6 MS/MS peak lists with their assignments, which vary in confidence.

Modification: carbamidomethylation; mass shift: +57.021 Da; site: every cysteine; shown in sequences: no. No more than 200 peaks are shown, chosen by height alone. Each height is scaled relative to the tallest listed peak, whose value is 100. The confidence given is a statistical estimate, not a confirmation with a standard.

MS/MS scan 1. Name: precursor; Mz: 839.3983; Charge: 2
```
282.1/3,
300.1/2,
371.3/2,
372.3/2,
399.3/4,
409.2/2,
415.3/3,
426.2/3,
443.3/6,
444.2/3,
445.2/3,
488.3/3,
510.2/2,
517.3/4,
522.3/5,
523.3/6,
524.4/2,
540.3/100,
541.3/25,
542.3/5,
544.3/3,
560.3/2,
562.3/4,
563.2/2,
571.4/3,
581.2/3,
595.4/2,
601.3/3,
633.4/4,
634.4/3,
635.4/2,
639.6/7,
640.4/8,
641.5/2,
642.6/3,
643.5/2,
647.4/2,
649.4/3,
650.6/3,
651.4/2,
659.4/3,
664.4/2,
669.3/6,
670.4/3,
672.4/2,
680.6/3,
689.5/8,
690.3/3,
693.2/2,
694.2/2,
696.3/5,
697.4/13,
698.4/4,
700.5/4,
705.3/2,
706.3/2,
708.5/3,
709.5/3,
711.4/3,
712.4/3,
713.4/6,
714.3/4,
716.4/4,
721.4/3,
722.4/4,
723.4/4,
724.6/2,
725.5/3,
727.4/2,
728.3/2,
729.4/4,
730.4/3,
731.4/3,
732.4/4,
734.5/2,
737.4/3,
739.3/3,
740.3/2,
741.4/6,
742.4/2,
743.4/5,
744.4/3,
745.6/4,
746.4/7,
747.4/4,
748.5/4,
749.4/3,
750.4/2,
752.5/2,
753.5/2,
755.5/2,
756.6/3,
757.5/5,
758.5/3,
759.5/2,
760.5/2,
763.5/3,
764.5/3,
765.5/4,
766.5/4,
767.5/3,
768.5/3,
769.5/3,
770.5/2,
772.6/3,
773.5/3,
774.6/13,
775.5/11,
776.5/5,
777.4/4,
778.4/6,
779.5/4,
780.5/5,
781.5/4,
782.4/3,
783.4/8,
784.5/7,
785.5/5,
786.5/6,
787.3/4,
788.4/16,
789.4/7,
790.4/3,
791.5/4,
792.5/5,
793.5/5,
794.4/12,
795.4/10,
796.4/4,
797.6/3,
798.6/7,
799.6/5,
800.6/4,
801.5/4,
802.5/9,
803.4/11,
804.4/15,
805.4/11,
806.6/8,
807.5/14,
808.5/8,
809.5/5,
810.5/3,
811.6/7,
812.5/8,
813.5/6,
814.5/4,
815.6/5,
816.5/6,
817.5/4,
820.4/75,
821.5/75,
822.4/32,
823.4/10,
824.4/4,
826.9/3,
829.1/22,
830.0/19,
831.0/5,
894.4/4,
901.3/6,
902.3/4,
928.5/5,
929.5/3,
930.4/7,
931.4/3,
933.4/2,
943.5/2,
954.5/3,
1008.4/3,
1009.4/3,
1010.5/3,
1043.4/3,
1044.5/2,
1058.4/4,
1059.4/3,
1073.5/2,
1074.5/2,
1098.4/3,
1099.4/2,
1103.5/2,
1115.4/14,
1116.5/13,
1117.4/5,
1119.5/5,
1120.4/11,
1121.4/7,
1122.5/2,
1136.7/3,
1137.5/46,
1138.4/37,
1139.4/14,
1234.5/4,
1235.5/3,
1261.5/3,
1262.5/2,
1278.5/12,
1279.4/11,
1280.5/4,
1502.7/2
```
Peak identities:
  540.3 y(5)
  669.3 y(6)
  930.4 y(8)
  1058.4 y(9)
  1115.4 y(10)
  1278.5 y(11)
  300.1 b(3)
  562.3 b(5)
  894.4 b(8)
  1008.4 b(9)
  1137.5 b(10)
  1234.5 b(11)
  1502.7 b(14)
  282.1 b(3)-H2O
  544.3 b(5)-H2O
  601.3 b(6)-H2O
  729.4 b(7)-H2O
  1119.5 b(10)-H2O
  1120.4 b(10)-NH3
  541.3 y(5) isotope
  670.4 y(6) isotope
  931.4 y(8) isotope
  1059.4 y(9) isotope
  1121.4 b(10)-NH3 isotope
  1138.4 b(10) isotope
  1235.5 b(11) isotope
  1279.4 y(11) isotope
Candidate: VSLVYGQM[Oxidation]NEPPGNR picked at isotope +1, probability 85%
Modifications: oxidation on M8
Chemical formula: C71H113N21O24S

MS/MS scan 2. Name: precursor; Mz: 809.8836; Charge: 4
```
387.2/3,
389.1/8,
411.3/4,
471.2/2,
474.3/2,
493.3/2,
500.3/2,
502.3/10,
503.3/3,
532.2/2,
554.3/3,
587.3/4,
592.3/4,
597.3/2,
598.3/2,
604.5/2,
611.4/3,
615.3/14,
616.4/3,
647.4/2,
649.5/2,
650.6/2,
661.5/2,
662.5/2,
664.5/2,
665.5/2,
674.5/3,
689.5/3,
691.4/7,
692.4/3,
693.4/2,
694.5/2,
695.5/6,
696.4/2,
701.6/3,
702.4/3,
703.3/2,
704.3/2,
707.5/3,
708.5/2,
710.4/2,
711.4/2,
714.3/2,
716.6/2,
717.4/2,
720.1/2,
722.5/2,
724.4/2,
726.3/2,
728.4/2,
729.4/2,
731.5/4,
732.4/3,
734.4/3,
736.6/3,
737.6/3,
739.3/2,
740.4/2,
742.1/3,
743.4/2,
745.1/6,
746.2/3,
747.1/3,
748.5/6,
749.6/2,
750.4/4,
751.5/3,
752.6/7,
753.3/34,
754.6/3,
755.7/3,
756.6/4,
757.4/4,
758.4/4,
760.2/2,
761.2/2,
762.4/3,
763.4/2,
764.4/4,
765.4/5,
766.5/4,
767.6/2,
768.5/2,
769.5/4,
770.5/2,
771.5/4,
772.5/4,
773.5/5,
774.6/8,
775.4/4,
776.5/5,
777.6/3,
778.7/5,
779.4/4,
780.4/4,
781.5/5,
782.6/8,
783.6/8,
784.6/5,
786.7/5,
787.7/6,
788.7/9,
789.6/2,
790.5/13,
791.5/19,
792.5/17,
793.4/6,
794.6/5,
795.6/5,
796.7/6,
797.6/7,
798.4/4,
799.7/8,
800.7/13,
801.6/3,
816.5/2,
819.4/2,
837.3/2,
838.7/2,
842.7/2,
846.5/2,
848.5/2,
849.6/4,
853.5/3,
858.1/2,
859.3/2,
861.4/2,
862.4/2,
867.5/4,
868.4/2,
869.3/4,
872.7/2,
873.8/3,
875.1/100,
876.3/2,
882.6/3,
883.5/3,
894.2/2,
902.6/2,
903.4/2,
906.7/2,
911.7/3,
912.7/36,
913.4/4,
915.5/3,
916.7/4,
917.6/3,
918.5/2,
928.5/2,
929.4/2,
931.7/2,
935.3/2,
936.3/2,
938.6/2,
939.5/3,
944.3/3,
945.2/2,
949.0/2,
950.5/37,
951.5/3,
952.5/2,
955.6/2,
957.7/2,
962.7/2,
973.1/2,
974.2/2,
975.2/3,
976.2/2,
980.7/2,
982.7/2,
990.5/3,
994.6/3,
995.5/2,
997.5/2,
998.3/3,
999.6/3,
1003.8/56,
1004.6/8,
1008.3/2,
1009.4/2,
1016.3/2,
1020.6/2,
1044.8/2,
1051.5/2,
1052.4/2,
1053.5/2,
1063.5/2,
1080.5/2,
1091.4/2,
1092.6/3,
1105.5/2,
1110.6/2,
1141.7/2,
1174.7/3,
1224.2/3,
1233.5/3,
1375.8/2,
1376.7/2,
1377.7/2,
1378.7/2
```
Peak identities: no assignments
Candidate: unassigned

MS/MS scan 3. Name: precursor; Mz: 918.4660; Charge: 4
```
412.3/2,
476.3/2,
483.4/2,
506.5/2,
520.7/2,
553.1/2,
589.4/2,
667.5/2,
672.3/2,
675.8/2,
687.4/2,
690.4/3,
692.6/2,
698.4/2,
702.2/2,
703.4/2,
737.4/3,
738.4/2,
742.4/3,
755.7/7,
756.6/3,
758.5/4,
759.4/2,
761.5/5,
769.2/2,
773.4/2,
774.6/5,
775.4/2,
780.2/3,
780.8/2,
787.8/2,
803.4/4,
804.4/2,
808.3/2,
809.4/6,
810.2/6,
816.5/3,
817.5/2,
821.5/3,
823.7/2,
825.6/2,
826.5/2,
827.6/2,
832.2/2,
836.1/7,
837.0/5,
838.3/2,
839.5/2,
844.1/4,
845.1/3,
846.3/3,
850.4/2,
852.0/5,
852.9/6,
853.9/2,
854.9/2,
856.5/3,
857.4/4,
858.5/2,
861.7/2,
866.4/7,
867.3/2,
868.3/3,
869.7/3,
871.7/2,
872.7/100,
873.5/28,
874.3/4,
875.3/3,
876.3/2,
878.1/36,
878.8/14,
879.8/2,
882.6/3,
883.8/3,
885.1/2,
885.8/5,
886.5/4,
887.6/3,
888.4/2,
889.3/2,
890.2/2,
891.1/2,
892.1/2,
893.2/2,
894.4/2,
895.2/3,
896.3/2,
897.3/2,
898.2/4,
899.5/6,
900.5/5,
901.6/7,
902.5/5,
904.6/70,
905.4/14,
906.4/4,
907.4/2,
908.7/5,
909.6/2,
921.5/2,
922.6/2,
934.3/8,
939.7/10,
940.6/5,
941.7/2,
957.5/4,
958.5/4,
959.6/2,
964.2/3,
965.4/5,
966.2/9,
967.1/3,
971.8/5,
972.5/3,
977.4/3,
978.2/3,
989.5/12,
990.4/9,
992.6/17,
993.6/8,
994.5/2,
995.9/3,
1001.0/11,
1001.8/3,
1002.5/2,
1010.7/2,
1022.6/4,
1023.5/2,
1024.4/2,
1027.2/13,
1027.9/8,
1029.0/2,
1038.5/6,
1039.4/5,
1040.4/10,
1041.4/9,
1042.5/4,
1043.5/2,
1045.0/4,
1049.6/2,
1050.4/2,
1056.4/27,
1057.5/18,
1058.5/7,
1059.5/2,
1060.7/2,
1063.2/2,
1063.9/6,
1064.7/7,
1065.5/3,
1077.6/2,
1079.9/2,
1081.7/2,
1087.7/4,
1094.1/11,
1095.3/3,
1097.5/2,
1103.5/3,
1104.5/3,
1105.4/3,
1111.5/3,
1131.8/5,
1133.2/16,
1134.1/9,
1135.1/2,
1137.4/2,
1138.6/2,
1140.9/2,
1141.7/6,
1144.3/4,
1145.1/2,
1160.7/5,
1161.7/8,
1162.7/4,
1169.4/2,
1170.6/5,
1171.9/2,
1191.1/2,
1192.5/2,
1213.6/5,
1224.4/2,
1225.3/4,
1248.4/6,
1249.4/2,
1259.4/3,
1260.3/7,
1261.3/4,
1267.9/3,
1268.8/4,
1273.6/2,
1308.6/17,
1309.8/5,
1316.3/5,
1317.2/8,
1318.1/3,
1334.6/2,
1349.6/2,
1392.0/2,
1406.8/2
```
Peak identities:
  992.6 y(17)^2
  1133.2 y(20)^2
  1308.6 y(24)^2
  687.4 b(7)
  758.5 b(8)
  1056.4 b(11)
  1406.8 b(15)
  1001.0 b(21)^2
  872.7 y(24)^3 or b(9)
  1040.4 y(18)-H2O^2 or y(18)-NH3^2
  759.4 b(8) isotope
  1057.5 b(11) isotope
Candidate: LQVAAGM[Oxidation]ANPSPPVGPALGQQGVNIMEFCK[Trimethyl]AFNAK, probability 25%

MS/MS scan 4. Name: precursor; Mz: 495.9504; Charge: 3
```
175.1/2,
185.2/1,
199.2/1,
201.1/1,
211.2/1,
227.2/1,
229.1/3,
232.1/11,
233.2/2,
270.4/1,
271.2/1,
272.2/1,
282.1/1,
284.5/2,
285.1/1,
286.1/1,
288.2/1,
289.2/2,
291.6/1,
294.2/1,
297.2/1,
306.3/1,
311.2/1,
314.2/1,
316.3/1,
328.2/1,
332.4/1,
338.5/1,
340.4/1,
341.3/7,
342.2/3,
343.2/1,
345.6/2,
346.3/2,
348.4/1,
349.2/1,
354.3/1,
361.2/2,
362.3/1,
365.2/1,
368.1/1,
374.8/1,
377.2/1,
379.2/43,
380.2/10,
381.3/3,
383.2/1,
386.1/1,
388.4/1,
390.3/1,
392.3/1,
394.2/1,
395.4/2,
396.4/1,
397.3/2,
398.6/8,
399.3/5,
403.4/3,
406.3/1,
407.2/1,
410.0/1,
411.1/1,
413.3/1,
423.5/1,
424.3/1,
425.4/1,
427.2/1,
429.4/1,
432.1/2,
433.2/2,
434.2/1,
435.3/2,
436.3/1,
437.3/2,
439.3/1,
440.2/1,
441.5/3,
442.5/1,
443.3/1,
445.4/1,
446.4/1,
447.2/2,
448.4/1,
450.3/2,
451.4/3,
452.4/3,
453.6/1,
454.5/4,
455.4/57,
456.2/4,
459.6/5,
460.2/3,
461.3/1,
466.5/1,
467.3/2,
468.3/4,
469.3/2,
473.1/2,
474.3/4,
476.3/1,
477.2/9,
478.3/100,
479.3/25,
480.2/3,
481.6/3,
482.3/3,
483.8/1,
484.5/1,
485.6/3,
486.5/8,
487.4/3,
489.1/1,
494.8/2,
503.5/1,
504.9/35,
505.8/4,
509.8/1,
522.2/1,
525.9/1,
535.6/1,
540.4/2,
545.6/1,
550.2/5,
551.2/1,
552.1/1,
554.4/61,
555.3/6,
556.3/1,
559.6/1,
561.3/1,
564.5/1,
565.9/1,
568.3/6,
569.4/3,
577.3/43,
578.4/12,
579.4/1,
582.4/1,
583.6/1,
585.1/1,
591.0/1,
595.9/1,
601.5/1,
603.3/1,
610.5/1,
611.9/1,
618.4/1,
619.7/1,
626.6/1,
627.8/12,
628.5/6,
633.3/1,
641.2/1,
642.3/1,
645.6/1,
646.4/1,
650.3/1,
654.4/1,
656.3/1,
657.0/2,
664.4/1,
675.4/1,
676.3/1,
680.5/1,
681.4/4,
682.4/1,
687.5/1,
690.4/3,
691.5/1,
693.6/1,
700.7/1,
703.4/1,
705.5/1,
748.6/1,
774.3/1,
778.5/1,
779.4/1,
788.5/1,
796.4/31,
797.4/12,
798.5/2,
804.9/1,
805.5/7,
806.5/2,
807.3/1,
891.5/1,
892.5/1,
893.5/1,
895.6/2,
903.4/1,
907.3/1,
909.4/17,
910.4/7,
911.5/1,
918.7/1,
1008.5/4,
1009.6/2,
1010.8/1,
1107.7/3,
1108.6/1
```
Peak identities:
  232.1 y(2)
  379.2 y(3)
  478.3 y(4)
  577.3 y(5)
  690.4 y(6)
  805.5 y(7)
  403.4 y(7)^2
  568.3 b(6)
  681.4 b(7)
  341.3 b(7)^2
  796.4 b(8)
  398.6 b(8)^2
  909.4 b(9)
  455.4 b(9)^2
  1008.5 b(10)
  504.9 b(10)^2
  1107.7 b(11)
  554.4 b(11)^2
  627.8 b(12)^2
  380.2 y(3) isotope
  479.3 y(4) isotope
  569.4 b(6) isotope
  578.4 y(5) isotope
  682.4 b(7) isotope
  691.5 y(6) isotope
  797.4 b(8) isotope
  806.5 y(7) isotope
  910.4 b(9) isotope
  1009.6 b(10) isotope
  1108.6 b(11) isotope
Candidate: [Delta:H(2)C(2)]-LGGNSLLDLVVFGR, probability 85%
Modifications: an acetaldehyde adduct on the N-terminus
Precursor mass error: -3.9 ppm

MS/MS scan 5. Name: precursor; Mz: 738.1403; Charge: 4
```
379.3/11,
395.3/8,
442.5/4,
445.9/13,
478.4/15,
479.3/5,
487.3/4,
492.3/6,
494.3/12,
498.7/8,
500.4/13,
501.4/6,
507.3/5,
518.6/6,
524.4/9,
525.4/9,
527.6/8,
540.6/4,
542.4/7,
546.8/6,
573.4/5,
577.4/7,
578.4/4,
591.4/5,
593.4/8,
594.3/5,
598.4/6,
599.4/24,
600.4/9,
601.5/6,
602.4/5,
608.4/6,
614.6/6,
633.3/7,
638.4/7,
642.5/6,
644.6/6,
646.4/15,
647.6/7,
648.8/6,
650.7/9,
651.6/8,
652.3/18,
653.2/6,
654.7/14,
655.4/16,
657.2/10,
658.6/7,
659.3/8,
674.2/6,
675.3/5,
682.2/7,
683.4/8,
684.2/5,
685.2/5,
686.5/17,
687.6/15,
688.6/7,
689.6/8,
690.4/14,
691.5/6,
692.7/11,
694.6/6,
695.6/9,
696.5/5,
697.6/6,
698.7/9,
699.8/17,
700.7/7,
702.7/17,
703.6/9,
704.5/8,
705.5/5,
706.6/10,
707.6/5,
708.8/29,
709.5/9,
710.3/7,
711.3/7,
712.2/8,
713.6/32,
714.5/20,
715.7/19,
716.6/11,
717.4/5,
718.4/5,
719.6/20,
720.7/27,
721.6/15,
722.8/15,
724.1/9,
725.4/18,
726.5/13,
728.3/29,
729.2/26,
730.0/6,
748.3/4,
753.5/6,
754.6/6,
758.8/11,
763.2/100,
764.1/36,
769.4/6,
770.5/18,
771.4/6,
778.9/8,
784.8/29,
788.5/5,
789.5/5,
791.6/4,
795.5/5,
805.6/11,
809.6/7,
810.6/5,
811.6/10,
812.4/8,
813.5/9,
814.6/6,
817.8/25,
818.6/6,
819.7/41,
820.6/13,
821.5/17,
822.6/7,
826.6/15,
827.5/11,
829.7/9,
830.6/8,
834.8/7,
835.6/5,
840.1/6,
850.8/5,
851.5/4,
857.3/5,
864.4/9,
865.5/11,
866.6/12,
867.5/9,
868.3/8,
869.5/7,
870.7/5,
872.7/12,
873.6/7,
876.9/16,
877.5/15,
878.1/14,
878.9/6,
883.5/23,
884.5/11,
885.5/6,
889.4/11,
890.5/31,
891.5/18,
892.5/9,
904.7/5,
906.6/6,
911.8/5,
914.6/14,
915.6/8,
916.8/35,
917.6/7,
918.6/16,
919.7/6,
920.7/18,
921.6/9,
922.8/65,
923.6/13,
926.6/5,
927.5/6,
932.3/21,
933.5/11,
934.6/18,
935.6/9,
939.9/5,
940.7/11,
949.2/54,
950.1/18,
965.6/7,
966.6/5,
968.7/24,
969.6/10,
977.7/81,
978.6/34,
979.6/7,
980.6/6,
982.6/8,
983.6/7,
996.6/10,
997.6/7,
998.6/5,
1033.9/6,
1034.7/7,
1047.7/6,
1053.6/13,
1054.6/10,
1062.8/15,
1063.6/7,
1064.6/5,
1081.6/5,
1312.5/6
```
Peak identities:
  763.2 y(13)^2
  819.7 y(14)^2
  920.7 y(16)^2
  949.2 y(17)^2
  1062.8 y(20)^2
  922.8 y(26)^3
  500.4 b(5)
  599.4 b(6)
  826.6 b(8)
  883.5 b(9)
  996.6 b(10)
  1053.6 b(11)
  657.2 b(14)^2
  713.6 b(7) or b(15)^2
  977.7 y(8) or y(18)^2
  501.4 b(5) isotope
  600.4 b(6) isotope
  884.5 b(9) isotope
  997.6 b(10) isotope
  1054.6 b(11) isotope
Candidate: AITDVVNIGIGGSDLGPYMVTEALRPYK, probability 70% / AITDVVNIGIGGSDLGPFM[Oxidation]VTEALRPYK, probability 15%

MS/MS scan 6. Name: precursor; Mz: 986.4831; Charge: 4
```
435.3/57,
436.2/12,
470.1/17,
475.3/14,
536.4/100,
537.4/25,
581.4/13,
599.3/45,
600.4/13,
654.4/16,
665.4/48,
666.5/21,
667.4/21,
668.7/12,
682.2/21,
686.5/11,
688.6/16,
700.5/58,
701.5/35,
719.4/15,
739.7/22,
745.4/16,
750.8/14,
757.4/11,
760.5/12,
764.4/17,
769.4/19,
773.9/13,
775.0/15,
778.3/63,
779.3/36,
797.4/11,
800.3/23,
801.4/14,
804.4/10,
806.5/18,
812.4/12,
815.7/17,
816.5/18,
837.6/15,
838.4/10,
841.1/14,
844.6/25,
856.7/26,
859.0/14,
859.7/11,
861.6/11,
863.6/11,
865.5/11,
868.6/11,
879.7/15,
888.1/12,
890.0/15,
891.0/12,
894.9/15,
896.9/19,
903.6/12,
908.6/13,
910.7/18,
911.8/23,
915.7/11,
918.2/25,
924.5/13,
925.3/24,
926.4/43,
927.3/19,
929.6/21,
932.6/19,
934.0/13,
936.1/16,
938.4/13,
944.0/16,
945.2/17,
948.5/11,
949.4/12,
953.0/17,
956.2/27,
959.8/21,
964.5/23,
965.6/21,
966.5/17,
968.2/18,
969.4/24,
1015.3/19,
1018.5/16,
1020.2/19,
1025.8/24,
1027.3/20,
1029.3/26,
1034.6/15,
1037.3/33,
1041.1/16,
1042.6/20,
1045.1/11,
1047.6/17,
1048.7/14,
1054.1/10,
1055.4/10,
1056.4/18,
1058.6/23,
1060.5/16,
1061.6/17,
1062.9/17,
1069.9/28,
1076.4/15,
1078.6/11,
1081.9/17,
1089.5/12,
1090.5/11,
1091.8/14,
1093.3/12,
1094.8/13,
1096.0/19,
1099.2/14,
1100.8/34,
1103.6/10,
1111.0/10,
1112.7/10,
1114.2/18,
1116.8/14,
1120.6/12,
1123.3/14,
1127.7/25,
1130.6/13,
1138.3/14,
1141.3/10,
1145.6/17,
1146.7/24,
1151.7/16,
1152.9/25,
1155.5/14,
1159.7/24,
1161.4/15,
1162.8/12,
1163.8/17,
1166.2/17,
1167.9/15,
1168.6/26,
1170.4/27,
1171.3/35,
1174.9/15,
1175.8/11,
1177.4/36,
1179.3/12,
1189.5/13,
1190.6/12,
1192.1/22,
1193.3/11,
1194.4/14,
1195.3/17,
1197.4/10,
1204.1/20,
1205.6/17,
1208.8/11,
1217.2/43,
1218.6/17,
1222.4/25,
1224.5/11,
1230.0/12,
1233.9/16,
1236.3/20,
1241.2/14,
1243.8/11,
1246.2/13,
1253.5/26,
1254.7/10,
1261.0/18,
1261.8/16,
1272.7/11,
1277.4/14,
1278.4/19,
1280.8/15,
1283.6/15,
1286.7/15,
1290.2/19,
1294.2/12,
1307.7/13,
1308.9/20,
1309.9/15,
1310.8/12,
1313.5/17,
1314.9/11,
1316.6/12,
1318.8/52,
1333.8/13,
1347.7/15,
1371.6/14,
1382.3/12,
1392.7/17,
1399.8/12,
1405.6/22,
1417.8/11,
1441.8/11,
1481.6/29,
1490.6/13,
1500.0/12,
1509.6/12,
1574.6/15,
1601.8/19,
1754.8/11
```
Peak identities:
  435.3 y(3)
  536.4 y(4)
  665.4 y(5)
  778.3 y(6)
  1145.6 y(9)
  1020.2 y(17)^2
  1177.4 y(20)^2
  1233.9 y(21)^2
  1290.2 y(22)^2
  1318.8 y(23)^2
  599.3 b(5)
  700.5 b(6)
  797.4 b(7)
  926.4 b(8)
  1307.7 b(12)
  1278.4 b(24)^2
  1399.8 b(26)^2
  1037.3 b(20)-H2O^2
  1127.7 b(21)^2 or y(9)-H2O
  436.2 y(3) isotope
  537.4 y(4) isotope
  600.4 b(5) isotope
  666.5 y(5) isotope
  779.3 y(6) isotope
  927.3 b(8) isotope
Candidate: VCPIETPEGPNIGLINSLSVYAQ[Deamidated]TNEYGFLETPYR, probability 15% / VCPIETPEGPNIGLIN[Deamidated]SLSVYAQTNEYGFLETPYR, probability 15% / VCPIETPEGPNIGLINSLSVYAQTN[Deamidated]EYGFLETPYR, probability 5%
The peaks do not settle the modification site.

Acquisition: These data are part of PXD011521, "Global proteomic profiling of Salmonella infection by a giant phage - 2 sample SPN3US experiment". Cleaved with trypsin. Data were collected on LTQ Orbitrap Velos. Fragment m/z values are accurate only to about 0.5.